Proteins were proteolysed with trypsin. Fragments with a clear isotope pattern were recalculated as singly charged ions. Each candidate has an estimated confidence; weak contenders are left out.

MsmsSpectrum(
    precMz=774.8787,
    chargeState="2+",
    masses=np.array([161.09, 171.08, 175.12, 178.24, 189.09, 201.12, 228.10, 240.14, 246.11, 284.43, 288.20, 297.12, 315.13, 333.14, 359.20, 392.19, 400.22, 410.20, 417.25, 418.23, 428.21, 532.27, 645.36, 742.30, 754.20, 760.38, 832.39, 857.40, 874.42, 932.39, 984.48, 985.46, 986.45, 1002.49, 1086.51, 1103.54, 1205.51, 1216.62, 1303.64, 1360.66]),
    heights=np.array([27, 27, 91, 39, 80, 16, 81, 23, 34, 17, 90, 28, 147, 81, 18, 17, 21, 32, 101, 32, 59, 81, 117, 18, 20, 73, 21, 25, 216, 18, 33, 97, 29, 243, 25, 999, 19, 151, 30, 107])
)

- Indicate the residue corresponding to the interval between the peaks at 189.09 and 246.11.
  That is a gap of 57.02, so it matches glycine (G) (residue mass 57.02).

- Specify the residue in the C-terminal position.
  R = arginine.

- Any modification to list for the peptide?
  No modifications to list.

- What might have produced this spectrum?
  * STGSITQNDIDELR (prob. 99%)

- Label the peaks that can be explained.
  175.12 = y1+ | 288.20 = y2+ | 532.27 = y4+ | 645.36 = y5+ | 760.38 = y6+ | 874.42 = y7+ | 1002.49 = y8+ | 1103.54 = y9+ | 1216.62 = y10+ | 1303.64 = y11+ | 1360.66 = y12+ | 189.09 = b2+ | 246.11 = b3+ | 333.14 = b4+ | 400.22 = y3-NH3+ | 857.40 = y7-NH3+ | 984.48 = y8-H2O+ | 985.46 = y8-NH3+ | 1086.51 = y9-NH3+ | 171.08 = b2-H2O+ | 228.10 = b3-H2O+ | 315.13 = b4-H2O+ | 428.21 = b5-H2O+ | 161.09 = a2+ | 201.12 = internal-SI

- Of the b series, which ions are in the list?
  b2, b3 and b4.